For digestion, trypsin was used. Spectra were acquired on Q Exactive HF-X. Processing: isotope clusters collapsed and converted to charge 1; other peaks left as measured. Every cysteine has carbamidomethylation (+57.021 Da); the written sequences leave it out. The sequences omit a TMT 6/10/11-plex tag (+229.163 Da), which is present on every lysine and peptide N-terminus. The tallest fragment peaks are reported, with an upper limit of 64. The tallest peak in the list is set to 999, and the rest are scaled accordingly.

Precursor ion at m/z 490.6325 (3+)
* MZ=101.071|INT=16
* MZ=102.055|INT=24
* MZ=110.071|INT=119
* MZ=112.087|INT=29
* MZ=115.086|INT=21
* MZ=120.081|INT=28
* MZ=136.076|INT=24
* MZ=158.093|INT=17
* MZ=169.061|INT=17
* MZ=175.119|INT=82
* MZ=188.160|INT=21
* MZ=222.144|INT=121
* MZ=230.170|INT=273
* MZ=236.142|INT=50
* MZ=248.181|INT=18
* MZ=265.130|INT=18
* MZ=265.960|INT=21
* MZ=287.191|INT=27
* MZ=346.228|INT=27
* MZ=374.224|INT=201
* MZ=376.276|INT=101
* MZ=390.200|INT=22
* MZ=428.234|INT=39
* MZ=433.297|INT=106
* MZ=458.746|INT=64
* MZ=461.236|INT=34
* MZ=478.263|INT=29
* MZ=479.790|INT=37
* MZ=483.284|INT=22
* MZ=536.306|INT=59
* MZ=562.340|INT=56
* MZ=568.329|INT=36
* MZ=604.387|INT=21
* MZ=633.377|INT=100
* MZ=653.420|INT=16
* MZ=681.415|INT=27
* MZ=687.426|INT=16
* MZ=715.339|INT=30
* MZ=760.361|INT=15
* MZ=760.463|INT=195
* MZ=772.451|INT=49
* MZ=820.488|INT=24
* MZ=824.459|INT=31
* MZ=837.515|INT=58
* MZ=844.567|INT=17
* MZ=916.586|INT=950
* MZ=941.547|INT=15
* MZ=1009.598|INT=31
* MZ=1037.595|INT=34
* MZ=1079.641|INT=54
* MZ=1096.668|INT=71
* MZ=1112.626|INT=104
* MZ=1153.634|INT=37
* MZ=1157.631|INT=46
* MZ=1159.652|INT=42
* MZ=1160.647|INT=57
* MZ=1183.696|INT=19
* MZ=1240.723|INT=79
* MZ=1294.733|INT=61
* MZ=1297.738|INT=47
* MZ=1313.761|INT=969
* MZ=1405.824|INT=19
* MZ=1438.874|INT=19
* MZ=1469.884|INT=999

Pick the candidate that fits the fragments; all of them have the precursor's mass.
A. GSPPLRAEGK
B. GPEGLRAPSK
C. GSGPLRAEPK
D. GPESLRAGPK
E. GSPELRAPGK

A. For the b and y ions, the match counts are 12 for A, 3 for B, 5 for C, 3 for D and 7 for E.

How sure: 99%
Assignments: 102.06 = imm(E), 112.09 = imm(R-NH3), 230.17 = tag ion, 287.19 = b1, 346.23 = a2, 374.22 = b2, 376.28 = y1, 433.30 = y2, 562.34 = y3, 568.33 = b4, 633.38 = y4, 653.42 = a5, 681.42 = b5, 772.45 = y5-NH3, 820.49 = b6-NH3, 837.52 = b6, 1009.60 = a8, 1037.60 = b8, 1079.64 = y8-NH3, 1096.67 = y8, 1183.70 = y9, 1469.88 = p